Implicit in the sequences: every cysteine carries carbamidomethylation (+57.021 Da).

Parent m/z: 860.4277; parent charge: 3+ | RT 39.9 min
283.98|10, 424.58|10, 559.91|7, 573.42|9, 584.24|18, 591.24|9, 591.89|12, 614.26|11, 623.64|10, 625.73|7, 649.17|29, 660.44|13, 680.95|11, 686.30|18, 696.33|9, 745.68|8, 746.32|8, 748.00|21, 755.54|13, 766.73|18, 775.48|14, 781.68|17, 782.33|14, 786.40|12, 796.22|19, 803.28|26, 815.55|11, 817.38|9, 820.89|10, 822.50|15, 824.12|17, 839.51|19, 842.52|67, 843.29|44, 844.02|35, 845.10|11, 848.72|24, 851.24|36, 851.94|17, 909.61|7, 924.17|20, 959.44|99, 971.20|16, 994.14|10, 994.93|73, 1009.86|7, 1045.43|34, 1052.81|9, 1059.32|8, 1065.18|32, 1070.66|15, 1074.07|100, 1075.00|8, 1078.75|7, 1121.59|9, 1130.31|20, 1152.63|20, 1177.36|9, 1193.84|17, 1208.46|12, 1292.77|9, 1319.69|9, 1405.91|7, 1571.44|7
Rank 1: MSTLGTAACPPYHIAFVIGGTSAEK, very strong
Error: +2.0 ppm
Matched intensity: 33%
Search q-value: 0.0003
Organism: Akkermansia muciniphila
Measured neutral mass: 2578.261 Da
Fragment matches: 573.42 = b6-H2O, 591.24 = b6, 625.73 = b12²⁺, 649.17 = y7, 786.40 = b15²⁺ or y15-H2O²⁺, 844.02 = y16²⁺, 851.24 = b16-H2O²⁺, 909.61 = b17²⁺, 924.17 = y17²⁺, 959.44 = y18²⁺, 994.93 = y19²⁺ or b19²⁺, 1045.43 = y20²⁺, 1121.59 = y22-H2O²⁺, 1152.63 = b23²⁺, 1571.44 = b15

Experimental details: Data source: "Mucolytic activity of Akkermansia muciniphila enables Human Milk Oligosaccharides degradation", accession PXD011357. Sample from Akkermansia muciniphila ATCC BAA-835. The sample: strain: Muc T (ATCC BAA-835); material: cells; genotype: wild type; medium: basal medium with 0.5% purified mucin; time: 15 h. Cleavage enzyme: trypsin. Data were collected with CID fragmentation on LTQ Orbitrap. Low-resolution MS/MS; allow 0.5 m/z on fragment masses.